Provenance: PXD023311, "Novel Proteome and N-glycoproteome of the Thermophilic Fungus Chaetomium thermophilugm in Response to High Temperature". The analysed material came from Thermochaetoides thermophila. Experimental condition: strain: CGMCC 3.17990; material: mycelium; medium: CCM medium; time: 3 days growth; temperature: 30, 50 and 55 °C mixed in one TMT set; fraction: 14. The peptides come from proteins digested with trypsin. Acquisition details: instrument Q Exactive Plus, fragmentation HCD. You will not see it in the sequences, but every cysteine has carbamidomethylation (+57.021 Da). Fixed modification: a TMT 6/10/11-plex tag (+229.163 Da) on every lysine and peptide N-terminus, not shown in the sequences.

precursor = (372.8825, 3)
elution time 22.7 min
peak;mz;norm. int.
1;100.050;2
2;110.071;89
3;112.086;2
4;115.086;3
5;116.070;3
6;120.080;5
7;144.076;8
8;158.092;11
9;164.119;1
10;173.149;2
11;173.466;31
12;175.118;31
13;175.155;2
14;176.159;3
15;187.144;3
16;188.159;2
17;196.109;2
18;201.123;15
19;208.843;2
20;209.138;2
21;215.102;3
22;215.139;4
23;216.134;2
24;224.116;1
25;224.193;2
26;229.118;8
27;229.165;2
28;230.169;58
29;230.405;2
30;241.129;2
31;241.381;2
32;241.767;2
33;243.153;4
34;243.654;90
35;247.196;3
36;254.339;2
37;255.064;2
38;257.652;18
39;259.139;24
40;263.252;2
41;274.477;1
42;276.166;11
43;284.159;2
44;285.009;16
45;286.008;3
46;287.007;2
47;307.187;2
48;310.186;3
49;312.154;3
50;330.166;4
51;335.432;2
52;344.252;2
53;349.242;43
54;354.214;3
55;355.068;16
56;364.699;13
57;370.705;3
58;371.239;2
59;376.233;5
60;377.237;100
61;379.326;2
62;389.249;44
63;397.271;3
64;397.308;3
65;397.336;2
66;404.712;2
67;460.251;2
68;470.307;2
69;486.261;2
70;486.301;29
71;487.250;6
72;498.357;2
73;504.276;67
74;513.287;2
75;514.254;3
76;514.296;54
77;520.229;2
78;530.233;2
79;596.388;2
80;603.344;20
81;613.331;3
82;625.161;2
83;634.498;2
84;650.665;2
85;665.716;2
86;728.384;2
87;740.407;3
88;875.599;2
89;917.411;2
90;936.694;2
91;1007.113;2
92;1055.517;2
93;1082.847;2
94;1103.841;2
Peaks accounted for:
| m/z | ion |
|---|---|
| 110.071 | imm H |
| 112.086 | imm R-NH3 |
| 120.080 | imm F |
| 158.092 | y1-NH3+ |
| 175.118 | y1+ |
| 187.144 | int(LT-CO) |
| 201.123 | int(DL-CO) |
| 215.102 | int(VD) |
| 215.139 | int(LT) |
| 229.118 | int(DL) |
| 230.169 | tag ion |
| 257.652 | b2++ |
| 259.139 | y2-NH3+ |
| 276.166 | y2+ |
| 307.187 | b3++ |
| 312.154 | int(DLT-H2O) |
| 330.166 | int(DLT) |
| 349.242 | a1+ |
| 364.699 | b4++ |
| 370.705 | y6++ |
| 371.239 | y3-H2O+ |
| 377.237 | b1+ |
| 389.249 | y3+ |
| 486.261 | y4-H2O+ |
| 486.301 | a2+ |
| 487.250 | y4-NH3+ |
| 504.276 | y4+ |
| 514.296 | b2+ |
| 603.344 | y5+ |
| 728.384 | b4+ |
| 740.407 | y6+ |
Interpretation: FHVDLTR
Match probability: 0.99
Modifications: only the fixed ones
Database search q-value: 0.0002
Source protein: Glucoamylase (CTHT_0002240, G0RZA2)
Precursor neutral mass: 1115.626 Da